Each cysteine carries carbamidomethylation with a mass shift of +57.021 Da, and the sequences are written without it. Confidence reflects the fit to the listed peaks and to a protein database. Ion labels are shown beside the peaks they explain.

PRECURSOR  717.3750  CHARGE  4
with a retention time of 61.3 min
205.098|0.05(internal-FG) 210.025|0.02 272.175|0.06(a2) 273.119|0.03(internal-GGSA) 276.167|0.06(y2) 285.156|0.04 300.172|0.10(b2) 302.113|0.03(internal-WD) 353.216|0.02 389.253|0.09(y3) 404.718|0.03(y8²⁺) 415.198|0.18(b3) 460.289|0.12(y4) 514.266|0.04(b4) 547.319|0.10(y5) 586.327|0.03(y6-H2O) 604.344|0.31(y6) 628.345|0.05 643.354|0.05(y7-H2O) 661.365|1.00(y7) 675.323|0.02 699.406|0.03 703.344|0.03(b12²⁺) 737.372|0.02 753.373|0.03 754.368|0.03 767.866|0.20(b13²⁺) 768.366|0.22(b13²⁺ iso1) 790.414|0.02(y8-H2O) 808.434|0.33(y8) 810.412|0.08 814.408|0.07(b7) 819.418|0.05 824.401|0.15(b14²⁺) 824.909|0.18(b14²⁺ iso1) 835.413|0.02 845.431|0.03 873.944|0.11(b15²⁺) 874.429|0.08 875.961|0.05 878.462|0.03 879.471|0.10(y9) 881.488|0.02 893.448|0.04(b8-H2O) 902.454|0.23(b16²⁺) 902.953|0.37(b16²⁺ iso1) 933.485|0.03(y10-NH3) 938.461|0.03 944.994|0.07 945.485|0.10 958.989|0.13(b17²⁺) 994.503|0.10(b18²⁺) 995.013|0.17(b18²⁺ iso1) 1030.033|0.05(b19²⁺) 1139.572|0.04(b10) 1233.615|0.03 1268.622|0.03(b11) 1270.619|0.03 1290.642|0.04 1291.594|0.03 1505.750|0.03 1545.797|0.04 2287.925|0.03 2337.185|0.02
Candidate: LWDVGKDPIDEHELVGLAAFGGSAITR
Chance of being right: 0.99
Lower-ranked matches: none
Mods: none
Molecular formula: C129H200N34O40
Matched intensity: 82%
Backbone bonds with an ion: 20 of 26
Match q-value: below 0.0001
Taxon: Gibberella zeae

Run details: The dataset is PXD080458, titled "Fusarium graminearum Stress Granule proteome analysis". The sample was prepared from Fusarium graminearum. Conditions of this sample: extract: stress granule-enriched fraction. For digestion, trypsin was used. Data acquired on Q Exactive.